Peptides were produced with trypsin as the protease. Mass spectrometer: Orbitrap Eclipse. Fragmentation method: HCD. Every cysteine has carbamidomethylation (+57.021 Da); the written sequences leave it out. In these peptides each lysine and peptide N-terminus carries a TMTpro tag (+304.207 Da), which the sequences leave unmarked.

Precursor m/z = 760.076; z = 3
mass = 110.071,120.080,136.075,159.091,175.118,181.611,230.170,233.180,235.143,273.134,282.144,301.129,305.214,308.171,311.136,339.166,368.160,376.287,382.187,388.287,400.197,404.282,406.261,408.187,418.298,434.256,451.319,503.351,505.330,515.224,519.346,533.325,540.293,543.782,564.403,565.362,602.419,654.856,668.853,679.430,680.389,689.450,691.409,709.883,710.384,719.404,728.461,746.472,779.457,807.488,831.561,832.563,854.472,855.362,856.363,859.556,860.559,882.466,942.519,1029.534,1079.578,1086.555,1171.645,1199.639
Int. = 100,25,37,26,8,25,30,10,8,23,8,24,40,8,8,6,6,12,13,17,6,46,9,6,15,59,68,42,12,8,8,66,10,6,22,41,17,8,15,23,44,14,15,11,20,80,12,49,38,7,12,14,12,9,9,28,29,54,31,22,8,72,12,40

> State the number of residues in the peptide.
A total of 13 residues.

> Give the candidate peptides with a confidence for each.
EVWYFGLHYVDNK - 99%

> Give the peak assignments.
m/z 110.071: H immonium
m/z 120.080: F immonium
m/z 136.075: Y immonium
m/z 159.091: W immonium
m/z 273.134: int(HY-CO)
m/z 301.129: int(HY)
m/z 305.214: whole tag
m/z 308.171: int(GLH)
m/z 311.136: int(YF)
m/z 368.160: int(YFG)
m/z 400.197: int(HYV)
m/z 406.261: a1
m/z 434.256: b1
m/z 451.319: y1
m/z 505.330: a2
m/z 515.224: int(HYVD)
m/z 533.325: b2
m/z 540.293: y6++
m/z 565.362: y2
m/z 668.853: b8++
m/z 680.389: y3
m/z 691.409: a3
m/z 719.404: b3
m/z 779.457: y4
m/z 854.472: a4
m/z 882.466: b4
m/z 942.519: y5
m/z 1029.534: b5
m/z 1079.578: y6
m/z 1086.555: b6
m/z 1171.645: a7
m/z 1199.639: b7